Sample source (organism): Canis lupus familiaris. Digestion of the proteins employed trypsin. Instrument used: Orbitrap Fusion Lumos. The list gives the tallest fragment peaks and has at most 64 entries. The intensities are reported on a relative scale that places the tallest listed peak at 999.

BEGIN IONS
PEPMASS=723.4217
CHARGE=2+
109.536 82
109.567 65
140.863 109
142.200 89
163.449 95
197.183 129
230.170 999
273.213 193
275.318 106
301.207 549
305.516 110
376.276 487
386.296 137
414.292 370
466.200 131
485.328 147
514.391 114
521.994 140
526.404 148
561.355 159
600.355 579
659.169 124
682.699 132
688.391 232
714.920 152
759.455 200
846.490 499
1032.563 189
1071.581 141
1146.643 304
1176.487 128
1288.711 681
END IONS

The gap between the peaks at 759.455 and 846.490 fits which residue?
Here the gap is 87.035, a match for serine (S) with its residue mass of 87.032.

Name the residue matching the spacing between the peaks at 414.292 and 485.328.
The step is 71.036; alanine (A) has residue mass 71.037 and matches it.

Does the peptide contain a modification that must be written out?
Yes, this peptide carries a TMT 6/10/11-plex tag on the N-terminus and a TMT 6/10/11-plex tag on K10.

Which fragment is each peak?
376.276 y1
561.355 y3
759.455 y5
846.490 y6
1032.563 y8
301.207 b1
414.292 b2
485.328 b3
600.355 b4
273.213 a1
386.296 a2
230.170 cleaved tag

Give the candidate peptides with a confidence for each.
1. (tmt)-AIADSPTGQK(tmt): 0.99